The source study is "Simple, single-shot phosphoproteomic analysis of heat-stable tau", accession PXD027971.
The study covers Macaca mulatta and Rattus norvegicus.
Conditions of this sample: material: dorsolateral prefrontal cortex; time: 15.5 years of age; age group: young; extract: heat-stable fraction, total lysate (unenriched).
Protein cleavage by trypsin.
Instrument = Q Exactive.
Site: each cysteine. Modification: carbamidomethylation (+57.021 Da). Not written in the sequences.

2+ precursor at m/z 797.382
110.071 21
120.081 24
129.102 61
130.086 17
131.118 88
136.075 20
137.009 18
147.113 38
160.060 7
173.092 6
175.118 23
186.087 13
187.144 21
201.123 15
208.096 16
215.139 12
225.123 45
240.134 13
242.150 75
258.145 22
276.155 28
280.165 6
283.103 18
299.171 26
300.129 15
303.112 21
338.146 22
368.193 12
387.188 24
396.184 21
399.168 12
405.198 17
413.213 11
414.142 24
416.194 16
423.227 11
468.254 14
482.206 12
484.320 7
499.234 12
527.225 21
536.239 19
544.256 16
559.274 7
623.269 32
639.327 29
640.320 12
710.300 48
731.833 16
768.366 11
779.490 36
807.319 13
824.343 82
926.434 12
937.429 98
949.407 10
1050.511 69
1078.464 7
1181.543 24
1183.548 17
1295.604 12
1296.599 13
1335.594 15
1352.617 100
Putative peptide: LQGNMLLNSSMEEK
Match confidence: very high
Mods: none; Chemical formula: C65H112N18O24S2; Bonds covered: 12 of 13; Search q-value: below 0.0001; Order taken from the database: L1-Q2
Explained peaks: y(12) at 1352.62, y(8) at 937.43, y(7) at 824.34, b(2) at 242.15, y(9) at 1050.51, y(1)-H2O at 129.10, y(6) at 710.30, b(2)-NH3 at 225.12, y(1) at 147.11, y(5) at 623.27, b(6)-H2O at 639.33, y(2) at 276.16, b(3) at 299.17, y(3)-H2O at 387.19, y(10) at 1181.54, y(2)-H2O at 258.15, GNM internal at 303.11, b(4)-NH3 at 396.18, b(5)-NH3 at 527.23, y(4) at 536.24, y(3) at 405.20, y(1)-NH3 at 130.09, GNML internal at 416.19, y(13)-H2O++ at 731.83, b(5) at 544.26, y(12)-NH3 at 1335.59, QGN internal at 300.13, QG internal at 186.09, y(11) 13C at 1296.60, y(7)-NH3 at 807.32, y(11) at 1295.60, b(4) at 413.21